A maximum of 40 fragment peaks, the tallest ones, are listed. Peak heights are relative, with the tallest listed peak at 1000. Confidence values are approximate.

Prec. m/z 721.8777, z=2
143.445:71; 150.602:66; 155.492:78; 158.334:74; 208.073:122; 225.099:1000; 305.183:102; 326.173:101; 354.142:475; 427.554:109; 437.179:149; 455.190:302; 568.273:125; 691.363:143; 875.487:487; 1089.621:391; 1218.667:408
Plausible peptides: {"SHETLAIKEEASK": 0.99}
PTMs: none
Monoisotopic mass: 1441.7413 Da
Precursor mass error: -0.3 ppm
Cleavages seen: 6 of 12
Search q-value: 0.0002
Source protein: Titin (Ttn, A2ASS6)
Location: 34778-34790
Protein's organism: Mus musculus
Observed mass: 1441.741 Da
Fragment matches: 305.183 y3+, 691.363 y6+, 875.487 y8+, 1089.621 y10+, 1218.667 y11+, 225.099 b2+, 354.142 b3+, 455.190 b4+, 568.273 b5+, 437.179 b4-H2O+

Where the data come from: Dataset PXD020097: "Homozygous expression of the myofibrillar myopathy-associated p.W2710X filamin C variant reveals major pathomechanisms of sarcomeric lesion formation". Sample from Mus musculus. Recorded for this sample: material: soleus muscle fiber sarcoplasm, laser-microdissected; extract: tryptic digest. Proteolytic enzyme: trypsin. MS used: Q Exactive.